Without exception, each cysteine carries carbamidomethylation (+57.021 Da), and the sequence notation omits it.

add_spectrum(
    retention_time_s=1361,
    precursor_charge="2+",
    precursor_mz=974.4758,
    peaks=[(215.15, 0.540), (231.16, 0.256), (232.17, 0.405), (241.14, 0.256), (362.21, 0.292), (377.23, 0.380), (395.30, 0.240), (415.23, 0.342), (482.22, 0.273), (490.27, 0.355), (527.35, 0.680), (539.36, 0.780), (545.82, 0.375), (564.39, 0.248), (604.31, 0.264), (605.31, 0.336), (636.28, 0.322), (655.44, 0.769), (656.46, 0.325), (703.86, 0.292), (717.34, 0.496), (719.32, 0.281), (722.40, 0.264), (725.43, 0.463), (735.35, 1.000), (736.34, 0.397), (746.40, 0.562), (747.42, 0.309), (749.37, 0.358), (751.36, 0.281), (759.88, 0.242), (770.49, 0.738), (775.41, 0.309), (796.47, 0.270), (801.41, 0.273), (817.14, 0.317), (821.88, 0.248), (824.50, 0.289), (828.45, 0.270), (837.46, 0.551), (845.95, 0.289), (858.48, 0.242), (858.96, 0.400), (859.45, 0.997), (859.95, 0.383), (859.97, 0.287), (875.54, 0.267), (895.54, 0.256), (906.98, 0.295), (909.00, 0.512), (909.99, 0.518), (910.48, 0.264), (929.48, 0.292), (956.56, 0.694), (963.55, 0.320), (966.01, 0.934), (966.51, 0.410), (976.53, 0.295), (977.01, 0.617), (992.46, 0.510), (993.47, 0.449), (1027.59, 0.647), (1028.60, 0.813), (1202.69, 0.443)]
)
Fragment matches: 232.17: y2, 490.27: b4, 527.35: y5, 604.31: b5, 655.44: y6, 656.46: y6 13C, 717.34: b6-H2O, 735.35: b6, 736.34: b6 13C, 759.88: b12 2+, 770.49: y7, 909.99: y15 2+, 956.56: y8, 992.46: b8, 1027.59: y9
Matches: {"EFVNNMWAWDKPVVVN": 0.99}
PTMs: none
Elemental formula: C91H130N22O24S
Explained intensity: 30%
From protein: Elongation factor 1-gamma 2 (TEF4, P36008)
Residues: 384-399
Taxon: Saccharomyces cerevisiae
Measured neutral mass: 1946.937 Da
Termini: one end was not made by the enzyme
Order not shown by the fragments: F2-N4, V15-N16

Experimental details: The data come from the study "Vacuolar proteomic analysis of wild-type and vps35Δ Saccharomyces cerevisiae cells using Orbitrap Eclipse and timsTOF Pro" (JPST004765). Material from Saccharomyces cerevisiae was analysed. Recorded for this sample: strain: BY4741; material: isolated vacuoles; genotype: vps35 deletion; time: stationary phase. Digestion: trypsin. MS2 resolution: low (0.5 m/z tolerance).